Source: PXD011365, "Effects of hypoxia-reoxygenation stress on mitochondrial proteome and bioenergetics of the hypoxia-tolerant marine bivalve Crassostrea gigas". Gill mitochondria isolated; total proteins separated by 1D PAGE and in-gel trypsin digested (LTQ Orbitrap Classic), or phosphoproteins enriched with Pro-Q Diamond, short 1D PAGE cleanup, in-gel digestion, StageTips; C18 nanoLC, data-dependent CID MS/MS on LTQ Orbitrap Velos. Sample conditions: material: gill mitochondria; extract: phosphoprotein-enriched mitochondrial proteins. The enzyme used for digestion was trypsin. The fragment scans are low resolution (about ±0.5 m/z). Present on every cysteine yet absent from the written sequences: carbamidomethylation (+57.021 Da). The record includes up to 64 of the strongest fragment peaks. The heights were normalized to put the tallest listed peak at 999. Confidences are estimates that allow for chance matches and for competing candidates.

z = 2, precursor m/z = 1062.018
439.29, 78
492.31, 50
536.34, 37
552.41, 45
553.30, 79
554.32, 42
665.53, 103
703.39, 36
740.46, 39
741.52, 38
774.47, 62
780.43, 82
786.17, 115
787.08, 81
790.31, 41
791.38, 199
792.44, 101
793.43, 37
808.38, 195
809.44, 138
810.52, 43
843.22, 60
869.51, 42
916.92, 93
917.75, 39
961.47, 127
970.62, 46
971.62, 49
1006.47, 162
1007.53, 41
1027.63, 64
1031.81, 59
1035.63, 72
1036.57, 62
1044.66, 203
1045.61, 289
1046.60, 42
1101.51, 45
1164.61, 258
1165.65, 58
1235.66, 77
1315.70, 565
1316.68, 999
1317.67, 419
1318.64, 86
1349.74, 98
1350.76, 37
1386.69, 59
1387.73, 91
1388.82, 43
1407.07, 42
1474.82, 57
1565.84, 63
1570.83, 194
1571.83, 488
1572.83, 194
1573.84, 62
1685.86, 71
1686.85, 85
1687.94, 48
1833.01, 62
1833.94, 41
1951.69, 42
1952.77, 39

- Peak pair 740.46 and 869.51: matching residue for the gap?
  The residue matching the gap of 129.05 is glutamate (E), residue mass 129.04.

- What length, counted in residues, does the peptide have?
  18 amino acid residues.

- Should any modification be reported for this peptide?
  No, none to report.

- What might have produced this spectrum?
  YQFNPSAPFTTETFGFIR - very strong, 99%

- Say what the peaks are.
  439.29: b3
492.31: y4
553.30: b4
740.46: y6
780.43: a7
786.17: y14++
790.31: b7-H2O
791.38: b7-NH3
792.44: b7-NH3 isotope
808.38: b7
843.22: y15++
869.51: y7
916.92: y16++
970.62: y8
1035.63: b9-NH3
1315.70: y11
1386.69: y12
1570.83: y14

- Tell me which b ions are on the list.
  b3, b4 and b7.

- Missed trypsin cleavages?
  It has none.

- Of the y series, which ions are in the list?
  y4, y6, y7, y8, y11, y12, y14, y15 and y16.